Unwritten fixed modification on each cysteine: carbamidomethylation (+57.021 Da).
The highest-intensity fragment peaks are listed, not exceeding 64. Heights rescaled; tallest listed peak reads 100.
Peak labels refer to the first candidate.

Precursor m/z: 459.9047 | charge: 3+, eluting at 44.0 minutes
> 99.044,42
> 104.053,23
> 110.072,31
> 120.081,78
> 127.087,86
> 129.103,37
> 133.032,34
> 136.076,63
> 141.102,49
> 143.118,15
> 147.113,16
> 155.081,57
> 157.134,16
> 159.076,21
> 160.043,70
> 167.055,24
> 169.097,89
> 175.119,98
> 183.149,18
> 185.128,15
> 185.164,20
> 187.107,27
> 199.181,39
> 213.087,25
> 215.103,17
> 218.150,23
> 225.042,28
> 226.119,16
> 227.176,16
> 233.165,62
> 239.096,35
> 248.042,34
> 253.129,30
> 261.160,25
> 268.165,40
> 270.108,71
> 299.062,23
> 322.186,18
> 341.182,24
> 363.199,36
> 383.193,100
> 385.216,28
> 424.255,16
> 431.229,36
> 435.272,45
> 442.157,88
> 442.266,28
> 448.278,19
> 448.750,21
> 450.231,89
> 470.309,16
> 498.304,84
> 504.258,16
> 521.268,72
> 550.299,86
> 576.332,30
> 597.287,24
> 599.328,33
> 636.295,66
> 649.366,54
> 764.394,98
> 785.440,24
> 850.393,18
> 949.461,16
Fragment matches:
internal-PAVD: 383.193
y(1): 175.119
y(4): 450.231
imm F: 120.081
y(5): 521.268
y(6): 636.295
a(2): 233.165
internal-PAV: 268.165
y(3): 363.199
b(2): 261.160
internal-PAVDVD: 597.287
y(8): 850.393
y(9): 949.461
Putative peptide: IFPAVDVDASSTR 99%
PTMs: none
Chemical formula: C60H96N16O21
Calculated mass: 1376.6936 Da
Intensity explained: 28%
Backbone bonds with an ion: 8 of 12
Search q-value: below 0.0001
Protein match: Transcription termination factor Rho (rho, Q0RD98)
Taxon: Frankia alni
Order not fixed by the main ion series: I1-F2, P3-A4, D6-V7, S11-T12

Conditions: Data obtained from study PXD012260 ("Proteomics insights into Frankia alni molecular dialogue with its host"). The sample was taken from Frankia alni ACN14a. Sample details: strain: ACN14a. The digesting enzyme was trypsin. For these measurements the instrument was Q Exactive.